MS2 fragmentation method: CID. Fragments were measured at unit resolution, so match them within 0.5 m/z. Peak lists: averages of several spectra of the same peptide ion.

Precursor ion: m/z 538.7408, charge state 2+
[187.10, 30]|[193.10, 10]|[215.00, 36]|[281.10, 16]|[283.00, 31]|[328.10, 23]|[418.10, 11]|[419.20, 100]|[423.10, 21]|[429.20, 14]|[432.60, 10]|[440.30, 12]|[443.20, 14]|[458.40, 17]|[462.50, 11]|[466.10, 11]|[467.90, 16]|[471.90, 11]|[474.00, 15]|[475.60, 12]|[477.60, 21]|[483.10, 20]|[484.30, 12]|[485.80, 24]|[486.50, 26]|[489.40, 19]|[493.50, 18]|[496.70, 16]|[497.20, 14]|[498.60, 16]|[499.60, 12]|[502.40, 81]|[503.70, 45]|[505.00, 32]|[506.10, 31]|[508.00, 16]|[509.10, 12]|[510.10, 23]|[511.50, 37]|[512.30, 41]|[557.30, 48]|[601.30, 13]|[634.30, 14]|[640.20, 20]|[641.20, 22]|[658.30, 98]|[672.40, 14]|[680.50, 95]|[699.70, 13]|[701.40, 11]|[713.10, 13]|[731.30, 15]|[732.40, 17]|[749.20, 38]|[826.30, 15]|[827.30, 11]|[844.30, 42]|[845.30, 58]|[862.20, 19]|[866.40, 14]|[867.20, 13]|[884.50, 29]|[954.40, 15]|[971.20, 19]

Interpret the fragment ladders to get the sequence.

Precursor at m/z 538.7408 and 2+, hence neutral mass 1075.467 Da.

y series read C-terminus first; origin at water plus a proton (19.018):
y2 193.10: +174.08 = a gap that fits A + C, or S + S (order open)
y4 419.20: +226.10 = a gap that fits E + P, or L/I + L/I (order open)
y6 634.30: +215.10 = a gap that fits K/Q + S, or N + T (order open)
y7 749.20: +114.90 = D
y8 862.20: +113.00 = L/I
MH+ - last y ion: 214.27 = a gap that fits D + V, or L/I + T (order open)

b series, N-terminal residue first, counted from a proton (1.007):
b2 215.00: +213.99 = a gap that fits D + V, or L/I + T (order open)
b3 328.10: +113.10 = L/I
b4 443.20: +115.10 = D
b5 557.30: +114.10 = N
b6 658.30: +101.00 = T
b8 884.50: +226.20 = a gap that fits E + P, or L/I + L/I (order open)
Between the last b ion and the whole peptide (MH+ - H2O): 173.96 = a gap that fits A + C, or S + S (order open)

So far the sequence reads [213.99]LDNT[226.20][174.08], with masses in place of the unread parts. Any L could be I.

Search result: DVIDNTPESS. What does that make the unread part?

The gap of 213.99 is DV, calculated 214.095.
The gap of 226.20 is PE, calculated 226.095.
The gap of 174.08 is SS, calculated 174.064.
The whole peptide comes to 1075.467 Da, against 1075.467 measured.

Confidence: 99%
Interpreted peaks: 193.10 -> y_2; 419.20 -> y_4; 634.30 -> y_6; 749.20 -> y_7; 862.20 -> y_8; 215.00 -> b_2; 328.10 -> b_3; 443.20 -> b_4; 557.30 -> b_5; 658.30 -> b_6; 884.50 -> b_8; 731.30 -> y_7-H2O; 640.20 -> b_6-H2O; 641.20 -> b_6-NH3; 866.40 -> b_8-H2O; 954.40 -> b_9-NH3; 187.10 -> a_2